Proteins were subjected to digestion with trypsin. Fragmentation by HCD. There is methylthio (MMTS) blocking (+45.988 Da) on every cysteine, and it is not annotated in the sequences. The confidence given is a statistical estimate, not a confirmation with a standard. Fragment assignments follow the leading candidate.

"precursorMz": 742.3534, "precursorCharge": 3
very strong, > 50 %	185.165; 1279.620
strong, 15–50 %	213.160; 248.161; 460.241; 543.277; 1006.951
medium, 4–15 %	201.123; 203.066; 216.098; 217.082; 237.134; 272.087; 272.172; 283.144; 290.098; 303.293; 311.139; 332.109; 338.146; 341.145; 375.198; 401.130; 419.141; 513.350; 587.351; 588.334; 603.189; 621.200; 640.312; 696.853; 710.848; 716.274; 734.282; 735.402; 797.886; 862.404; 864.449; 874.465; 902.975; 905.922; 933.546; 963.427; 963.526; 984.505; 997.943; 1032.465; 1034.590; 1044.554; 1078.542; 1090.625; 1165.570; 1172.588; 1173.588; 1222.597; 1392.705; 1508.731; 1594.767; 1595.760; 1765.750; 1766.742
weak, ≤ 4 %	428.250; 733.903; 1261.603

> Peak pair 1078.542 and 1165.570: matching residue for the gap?
A residue mass of 87.032, that of serine (S), matches the observed gap of 87.028.

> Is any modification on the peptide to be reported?
No reportable modification.

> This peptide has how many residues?
The peptide has 21 residues.

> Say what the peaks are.
248.161 (y2 +TK), 460.241 (y4 +PD), 588.334 (y5 +K), 735.402 (y6 +F), 864.449 (y7 +E), 963.526 (y8 +V), 1078.542 (y9 +D), 1165.570 (y10 +S), 1222.597 (y11 +G), 1279.620 (y12 +G), 640.312 (y12²⁺), 1392.705 (y13 +I), 696.853 (y13²⁺), 1594.767 (y15 +SD), 797.886 (y15²⁺), 862.404 (y16²⁺ +E), 905.922 (y17²⁺ +S), 963.427 (y18²⁺ +D), 1006.951 (y19²⁺ +S), 213.160 (b2 +VI), 1261.603 (y12-H2O), 997.943 (y19-H2O²⁺), 185.165 (a2), 201.123 (int IS), 203.066 (int SD), 217.082 (int SE), 272.087 (int SDS-H2O), 290.098 (int SDS), 332.109 (int DSE), 419.141 (int SDSE), 1595.760 (y15 isotope)

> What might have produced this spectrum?
1. VISDSESDIGGSDVEFKPDTK [99%]

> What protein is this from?
DNA mismatch repair protein Msh6 (Msh6, P54276), residues 250 to 270.